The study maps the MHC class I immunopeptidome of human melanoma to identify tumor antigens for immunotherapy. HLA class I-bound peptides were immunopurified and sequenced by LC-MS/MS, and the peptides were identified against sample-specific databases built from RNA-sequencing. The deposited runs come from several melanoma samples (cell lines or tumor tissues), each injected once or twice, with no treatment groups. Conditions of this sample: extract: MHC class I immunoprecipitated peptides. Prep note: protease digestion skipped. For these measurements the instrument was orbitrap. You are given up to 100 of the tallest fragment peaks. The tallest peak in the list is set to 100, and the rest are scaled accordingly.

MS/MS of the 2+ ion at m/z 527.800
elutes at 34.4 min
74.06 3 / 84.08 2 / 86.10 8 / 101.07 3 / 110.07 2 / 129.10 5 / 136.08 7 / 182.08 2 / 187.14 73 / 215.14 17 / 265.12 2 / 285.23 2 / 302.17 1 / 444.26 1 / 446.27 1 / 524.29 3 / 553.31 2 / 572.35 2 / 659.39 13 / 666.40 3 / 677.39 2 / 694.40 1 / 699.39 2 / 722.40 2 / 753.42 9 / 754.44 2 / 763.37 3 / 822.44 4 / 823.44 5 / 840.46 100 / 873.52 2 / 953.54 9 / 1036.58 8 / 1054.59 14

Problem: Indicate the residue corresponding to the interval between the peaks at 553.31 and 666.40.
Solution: Measured gap 113.09 versus residue mass 113.08: a match to leucine or isoleucine (L/I).

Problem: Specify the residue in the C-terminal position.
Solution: Y = tyrosine.

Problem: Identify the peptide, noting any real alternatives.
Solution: TLSSIRSKY - 99%

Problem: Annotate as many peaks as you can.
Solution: y7+ 840.46 | a2+ 187.14 | b2+ 215.14 | p+ 1054.59 | y6+ 753.42 | y8+ 953.54 | immonium L/I 86.10 | immonium Y 136.08 | y7-NH3+ 823.44 | y7-H2O+ 822.44 | y5+ 666.40 | a1+ 74.06 | y1+ 182.08 | b8+ 873.52 | y4+ 553.31 | immonium K-NH3 84.08 | internal SSIR 444.26 | b3+ 302.17

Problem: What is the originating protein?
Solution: Protein mono-ADP-ribosyltransferase PARP14 (PARP14, Q460N5), residues 390 to 398.

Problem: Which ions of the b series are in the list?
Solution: b2, b3 and b8.

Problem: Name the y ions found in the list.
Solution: y1, y4, y5, y6, y7 and y8.

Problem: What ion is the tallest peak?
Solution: Identity of m/z 840.46: y7+ - the last 7 residues (SSIRSKY), charge 1+.